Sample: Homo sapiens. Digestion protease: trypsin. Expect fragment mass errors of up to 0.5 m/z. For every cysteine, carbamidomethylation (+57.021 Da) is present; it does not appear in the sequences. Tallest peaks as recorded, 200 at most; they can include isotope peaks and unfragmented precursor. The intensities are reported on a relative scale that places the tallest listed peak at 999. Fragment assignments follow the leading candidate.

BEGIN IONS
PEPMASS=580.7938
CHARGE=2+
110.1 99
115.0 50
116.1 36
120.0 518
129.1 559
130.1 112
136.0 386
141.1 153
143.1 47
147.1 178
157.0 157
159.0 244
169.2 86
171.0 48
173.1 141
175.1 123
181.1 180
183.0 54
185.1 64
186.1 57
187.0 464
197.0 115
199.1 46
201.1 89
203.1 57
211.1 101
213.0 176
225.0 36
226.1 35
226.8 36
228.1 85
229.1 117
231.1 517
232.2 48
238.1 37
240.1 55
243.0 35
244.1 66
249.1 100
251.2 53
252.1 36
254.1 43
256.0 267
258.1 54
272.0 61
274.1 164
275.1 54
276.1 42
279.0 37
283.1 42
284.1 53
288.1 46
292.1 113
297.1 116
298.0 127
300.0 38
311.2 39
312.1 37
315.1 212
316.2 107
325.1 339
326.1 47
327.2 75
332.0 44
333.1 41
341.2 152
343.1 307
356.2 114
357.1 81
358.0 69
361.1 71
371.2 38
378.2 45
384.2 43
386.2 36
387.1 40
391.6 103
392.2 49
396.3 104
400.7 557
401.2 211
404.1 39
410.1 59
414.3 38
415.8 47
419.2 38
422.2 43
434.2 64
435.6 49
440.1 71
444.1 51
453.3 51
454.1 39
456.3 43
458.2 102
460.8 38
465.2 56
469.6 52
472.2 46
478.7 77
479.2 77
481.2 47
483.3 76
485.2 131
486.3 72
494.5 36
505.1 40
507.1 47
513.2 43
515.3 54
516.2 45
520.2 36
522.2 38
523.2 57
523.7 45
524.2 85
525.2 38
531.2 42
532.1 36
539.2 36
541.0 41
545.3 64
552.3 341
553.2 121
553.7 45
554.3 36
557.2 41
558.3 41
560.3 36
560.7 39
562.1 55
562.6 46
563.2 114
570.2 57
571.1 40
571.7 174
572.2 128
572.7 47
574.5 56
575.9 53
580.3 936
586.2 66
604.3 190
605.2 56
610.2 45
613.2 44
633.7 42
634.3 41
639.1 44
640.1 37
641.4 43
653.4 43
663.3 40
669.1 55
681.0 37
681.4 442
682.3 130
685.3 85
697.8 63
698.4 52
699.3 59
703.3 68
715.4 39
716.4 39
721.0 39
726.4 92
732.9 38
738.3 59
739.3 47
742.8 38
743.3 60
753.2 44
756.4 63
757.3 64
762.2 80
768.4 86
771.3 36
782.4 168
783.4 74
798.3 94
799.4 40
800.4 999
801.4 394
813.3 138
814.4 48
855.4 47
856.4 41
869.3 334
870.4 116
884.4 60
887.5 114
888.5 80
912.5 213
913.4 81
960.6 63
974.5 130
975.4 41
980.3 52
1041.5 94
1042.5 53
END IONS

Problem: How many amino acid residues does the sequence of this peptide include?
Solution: The peptide is 12 residues long.

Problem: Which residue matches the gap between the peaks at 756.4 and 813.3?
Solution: Between the peaks lies a gap of 56.9, matching glycine (G), for which the residue mass is 57.0.

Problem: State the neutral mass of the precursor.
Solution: First m/z − 1.00728, then × 2: 1159.573 Da.

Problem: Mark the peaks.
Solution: 800.4: y8+, 400.7: y8++, 120.0: y1+, 231.1: y2-H2O+, 187.0: b2+, 801.4: y8+ M+1, 343.1: b4-H2O+, 256.0: b3-H2O+, 159.0: a2+, 912.5: b10+, 604.3: y6+, 571.7: precursor-H2O++, 782.4: y8-H2O+, 274.1: b3+, 813.3: b9+, 974.5: y10+, 887.5: y9+, 458.2: b5+, 249.1: y2+, 1041.5: b11+, 685.3: b7+, 913.4: b10+ M+1, 888.5: y9+ M+1, 361.1: b4+, 703.3: y7+, 756.4: b8+, 605.2: y6+ M+1, 1042.5: b11+ M+1, 814.4: b9+ M+1, 975.4: y10+ M+1, 557.2: b6+, 539.2: b6-H2O+

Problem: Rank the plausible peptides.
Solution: ADSSPVKAGVET - 99%

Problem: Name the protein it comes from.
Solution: Immunoglobulin lambda constant 2 (IGLC2, P0DOY2), residues 44 to 55 (shared; other genes: 1).

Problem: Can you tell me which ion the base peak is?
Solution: The annotation at m/z 800.4 is y8+, which stands for the last 8 residues (PVKAGVET), charge 1+.